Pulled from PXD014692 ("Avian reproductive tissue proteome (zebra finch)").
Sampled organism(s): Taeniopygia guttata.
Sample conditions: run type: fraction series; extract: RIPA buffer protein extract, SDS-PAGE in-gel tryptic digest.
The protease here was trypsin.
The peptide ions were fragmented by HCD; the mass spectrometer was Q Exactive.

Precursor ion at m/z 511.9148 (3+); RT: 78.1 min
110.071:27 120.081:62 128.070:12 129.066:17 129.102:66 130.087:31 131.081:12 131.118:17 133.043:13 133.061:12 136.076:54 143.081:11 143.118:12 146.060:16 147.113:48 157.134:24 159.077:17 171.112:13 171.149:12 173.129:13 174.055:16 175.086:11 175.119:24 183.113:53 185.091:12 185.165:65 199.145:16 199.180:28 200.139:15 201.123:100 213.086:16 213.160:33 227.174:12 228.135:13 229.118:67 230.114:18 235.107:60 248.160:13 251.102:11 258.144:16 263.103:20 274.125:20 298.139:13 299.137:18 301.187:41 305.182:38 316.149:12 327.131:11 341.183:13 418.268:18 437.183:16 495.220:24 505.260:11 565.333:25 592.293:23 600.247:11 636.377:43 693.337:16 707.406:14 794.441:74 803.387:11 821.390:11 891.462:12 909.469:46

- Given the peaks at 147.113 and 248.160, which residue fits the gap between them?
  Observed 101.047, residue mass 101.048, matched to threonine (T).

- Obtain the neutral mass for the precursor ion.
  Neutral mass: 1532.723 Da; formula: (m/z − 1.00728) × 3.

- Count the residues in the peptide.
  Residues: 14.

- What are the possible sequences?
  1) LC[+57.0215]YYIGATSDAATK (99%)

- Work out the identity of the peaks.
  - y1-H2O, 129.102
- y1-NH3, 130.087
- Imm-C(cam), 133.043
- Imm-Y, 136.076
- y1, 147.113
- y2, 248.160
- b2, 274.125
- y3-H2O, 301.187
- b3, 437.183
- y5, 505.260
- y6, 592.293
- b4, 600.247
- y7, 693.337
- y9-H2O, 803.387
- y9, 821.390

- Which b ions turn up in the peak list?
  b2, b3 and b4.